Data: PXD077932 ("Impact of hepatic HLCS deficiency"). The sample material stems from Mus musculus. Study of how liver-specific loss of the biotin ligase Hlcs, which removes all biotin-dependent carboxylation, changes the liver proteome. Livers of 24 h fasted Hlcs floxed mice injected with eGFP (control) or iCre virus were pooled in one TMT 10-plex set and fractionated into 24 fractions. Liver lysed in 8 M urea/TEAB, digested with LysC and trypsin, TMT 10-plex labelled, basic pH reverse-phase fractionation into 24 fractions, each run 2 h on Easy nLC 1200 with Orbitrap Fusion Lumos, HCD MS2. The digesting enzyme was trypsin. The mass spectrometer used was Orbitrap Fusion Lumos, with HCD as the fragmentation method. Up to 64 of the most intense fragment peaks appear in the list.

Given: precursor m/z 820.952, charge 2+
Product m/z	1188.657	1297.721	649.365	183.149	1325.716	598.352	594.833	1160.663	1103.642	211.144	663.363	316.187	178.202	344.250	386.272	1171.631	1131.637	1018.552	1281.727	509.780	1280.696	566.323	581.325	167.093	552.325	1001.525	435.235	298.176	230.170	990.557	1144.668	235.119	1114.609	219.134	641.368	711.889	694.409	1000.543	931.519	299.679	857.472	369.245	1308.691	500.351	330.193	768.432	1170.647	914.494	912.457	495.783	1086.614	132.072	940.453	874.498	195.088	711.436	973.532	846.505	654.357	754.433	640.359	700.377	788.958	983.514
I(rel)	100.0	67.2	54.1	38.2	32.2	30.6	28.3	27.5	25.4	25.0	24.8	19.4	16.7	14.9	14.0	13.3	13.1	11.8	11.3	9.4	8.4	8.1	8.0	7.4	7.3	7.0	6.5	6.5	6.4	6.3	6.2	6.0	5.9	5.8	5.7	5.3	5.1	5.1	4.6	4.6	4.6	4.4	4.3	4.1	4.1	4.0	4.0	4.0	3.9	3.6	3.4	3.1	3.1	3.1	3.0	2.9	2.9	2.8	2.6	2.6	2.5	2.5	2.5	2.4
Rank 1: (+229.16)-RPDLYGSLGHPLS
Conf.: 99%
Modified residues: a TMT 6/10/11-plex tag on the N-terminus
Molecular formula: C71[13C]4H118N19[15N]O21
Calculated mass: 1639.8885 Da
Matched intensity: 78%
Protein's organism: Mus musculus
What each peak is: 1188.66 -> b9, 1297.72 -> a10, 183.15 -> PL-CO internal, 1325.72 -> b10, 598.35 -> b3, 594.83 -> b9++, 1160.66 -> a9, 1103.64 -> a8, 211.14 -> PL internal, 663.36 -> b10++, 316.19 -> y3, 386.27 -> b1, 1171.63 -> b9-NH3, 1131.64 -> b8, 1018.55 -> b7, 509.78 -> b7++, 566.32 -> b8++, 581.33 -> b3-NH3, 167.09 -> GH-CO internal, 1001.53 -> b7-NH3, 435.24 -> y4-H2O, 298.18 -> y3-H2O, 230.17 -> tag ion, 990.56 -> a7, 235.12 -> HP internal, 1114.61 -> b8-NH3, 219.13 -> y2, 711.89 -> b11++, 694.41 -> b4-NH3, 1000.54 -> b7-H2O, 931.52 -> b6, 857.47 -> b5-NH3, 1308.69 -> b10-NH3, 768.43 -> b12++, 1170.65 -> b9-H2O, 914.49 -> b6-NH3, 912.46 -> y9-H2O, 874.50 -> b5, 195.09 -> GH internal, 711.44 -> b4, 846.51 -> a5, 654.36 -> b10-H2O++